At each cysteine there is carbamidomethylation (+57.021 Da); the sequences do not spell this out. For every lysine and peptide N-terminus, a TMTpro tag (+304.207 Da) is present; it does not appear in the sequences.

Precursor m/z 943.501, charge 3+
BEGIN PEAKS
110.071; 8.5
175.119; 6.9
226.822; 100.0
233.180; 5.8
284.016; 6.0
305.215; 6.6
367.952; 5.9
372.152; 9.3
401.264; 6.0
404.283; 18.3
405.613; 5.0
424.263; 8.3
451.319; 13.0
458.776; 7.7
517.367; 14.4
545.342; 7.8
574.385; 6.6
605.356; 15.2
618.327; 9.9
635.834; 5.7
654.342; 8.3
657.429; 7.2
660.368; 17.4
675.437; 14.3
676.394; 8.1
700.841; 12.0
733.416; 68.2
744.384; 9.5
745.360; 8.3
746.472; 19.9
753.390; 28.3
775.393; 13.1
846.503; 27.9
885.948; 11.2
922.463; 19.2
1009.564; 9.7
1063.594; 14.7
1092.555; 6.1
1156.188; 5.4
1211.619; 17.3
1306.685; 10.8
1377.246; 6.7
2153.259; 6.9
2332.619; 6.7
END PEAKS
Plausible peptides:
1. VIGTATSENGAQAISDYLGAN[Ammonia-loss]GK | 75%
Precursor neutral mass: 2827.481 Da
Interpreted peaks: 305.215: whole tag, 372.152: internal ENGA, 404.283: b1, 451.319: y1, 517.367: b2, 574.385: b3, 605.356: y3, 654.342: y10-NH3(2+), 657.429: b4-H2O, 675.437: b4, 676.394: y4, 733.416: y5, 746.472: b5, 846.503: y6, 1009.564: y7, 1063.594: b8, 1211.619: y9, 1306.685: y10-H2O

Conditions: Digestion protease: trypsin. The measurements were made on Orbitrap Fusion Lumos.